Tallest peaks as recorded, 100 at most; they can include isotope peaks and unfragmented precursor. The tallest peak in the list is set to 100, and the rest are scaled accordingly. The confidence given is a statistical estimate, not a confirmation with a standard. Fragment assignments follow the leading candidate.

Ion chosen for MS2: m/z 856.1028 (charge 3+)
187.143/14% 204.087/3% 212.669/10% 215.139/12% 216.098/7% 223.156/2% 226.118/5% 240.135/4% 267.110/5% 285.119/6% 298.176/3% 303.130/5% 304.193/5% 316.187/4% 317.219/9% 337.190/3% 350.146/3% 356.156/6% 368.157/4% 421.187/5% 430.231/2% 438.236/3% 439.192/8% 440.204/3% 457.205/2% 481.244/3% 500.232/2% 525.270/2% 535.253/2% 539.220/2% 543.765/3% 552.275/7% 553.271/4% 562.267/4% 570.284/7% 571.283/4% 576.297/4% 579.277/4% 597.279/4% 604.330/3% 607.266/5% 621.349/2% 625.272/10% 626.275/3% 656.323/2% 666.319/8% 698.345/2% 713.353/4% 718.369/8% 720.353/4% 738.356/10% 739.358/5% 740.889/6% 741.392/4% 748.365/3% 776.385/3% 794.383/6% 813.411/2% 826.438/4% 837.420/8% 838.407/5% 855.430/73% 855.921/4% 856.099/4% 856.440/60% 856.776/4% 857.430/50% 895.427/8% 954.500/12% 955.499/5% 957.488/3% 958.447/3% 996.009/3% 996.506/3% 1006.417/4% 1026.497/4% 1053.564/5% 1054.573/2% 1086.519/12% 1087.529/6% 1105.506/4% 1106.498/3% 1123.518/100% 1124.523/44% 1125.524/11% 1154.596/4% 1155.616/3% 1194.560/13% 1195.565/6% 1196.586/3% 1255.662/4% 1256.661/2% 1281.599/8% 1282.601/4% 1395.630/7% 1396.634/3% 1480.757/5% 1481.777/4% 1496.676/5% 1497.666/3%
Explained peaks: 317.22 = y3, 430.23 = int QTTV, 535.25 = b10-NH3^2+, 543.77 = b10^2+, 576.30 = b6, 604.33 = y6, 656.32 = b12^2+, 698.35 = b13-NH3^2+, 713.35 = b7, 718.37 = y7, 740.89 = y14^2+, 741.39 = y14^2+ M+1, 748.37 = b14-H2O^2+, 826.44 = b8, 837.42 = y8-H2O, 838.41 = y8-NH3, 856.10 = parent^3+, 954.50 = y9, 955.50 = y9 M+1, 957.49 = b9, 996.01 = y18^2+, 996.51 = y18^2+ M+1, 1053.56 = y10, 1054.57 = y10 M+1, 1086.52 = b10, 1087.53 = b10 M+1, 1154.60 = y11, 1255.66 = y12, 1256.66 = y12 M+1, 1395.63 = b13-NH3, 1396.63 = b13-NH3 M+1, 1480.76 = y14, 1496.68 = b14-NH3
Match: KSSSSVHLMEPQTTVVHNATDGIK 0.99
PTMs: none
Elemental formula: C108H180N32O38S
Calculated monoisotopic mass: 2565.2857 Da
Precursor mass error: +0.3 ppm
Backbone bonds with an ion: 12 of 23
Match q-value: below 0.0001

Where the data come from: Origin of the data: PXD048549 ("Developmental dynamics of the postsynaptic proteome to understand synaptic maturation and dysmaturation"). Species in the dataset: Callithrix jacchus and Mus musculus. Sample conditions: health: normal; time: adult; extract: postsynaptic density fraction. Digestion enzyme: trypsin. Mass spectrometer Q Exactive HF-X, fragmentation HCD.